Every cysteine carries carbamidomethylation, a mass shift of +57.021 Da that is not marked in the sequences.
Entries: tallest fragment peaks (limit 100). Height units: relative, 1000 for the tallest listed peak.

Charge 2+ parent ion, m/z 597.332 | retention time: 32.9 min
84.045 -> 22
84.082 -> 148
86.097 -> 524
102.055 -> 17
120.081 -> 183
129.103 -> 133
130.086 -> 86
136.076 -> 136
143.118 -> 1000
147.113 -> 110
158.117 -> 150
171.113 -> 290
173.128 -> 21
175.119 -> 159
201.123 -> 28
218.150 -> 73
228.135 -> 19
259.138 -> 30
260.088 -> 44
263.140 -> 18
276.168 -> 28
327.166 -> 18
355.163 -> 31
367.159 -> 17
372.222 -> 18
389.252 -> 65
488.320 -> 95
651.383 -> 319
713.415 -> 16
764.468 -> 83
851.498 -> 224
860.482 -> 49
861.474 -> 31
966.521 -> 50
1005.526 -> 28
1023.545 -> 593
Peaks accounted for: 86.097: immonium L/I, 136.076: immonium Y, 143.118: a2, 171.113: b2, 173.128: SI-CO internal, 175.119: y1, 201.123: SI internal, 228.135: b3, 259.138: y2-NH3, 260.088: GDS internal, 263.140: YV internal, 276.168: y2, 372.222: y3-NH3, 389.252: y3, 488.320: y4, 651.383: y5, 764.468: y6, 851.498: y7, 966.521: y8, 1005.526: y9-H2O, 1023.545: y9
Top candidate: AVGDSIYVLTR - high, 99%
Modifications: none; Elemental formula: C53H88N14O17; Calculated mass: 1192.6452 Da; Measured neutral mass: 1192.649 Da; Residues whose order the peaks leave open: A1-V2

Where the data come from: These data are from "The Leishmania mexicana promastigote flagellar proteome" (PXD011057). The biological material was derived from Leishmania mexicana MHOM/GT/2001/U1103. Experimental condition: run type: fraction series; time: promastigote stage; material: deflagellated cell bodies; extract: detergent-soluble (1% octylglucoside supernatant); fraction: gel slice 3. Proteins were subjected to digestion with trypsin. The experiment used Q Exactive as its mass spectrometer.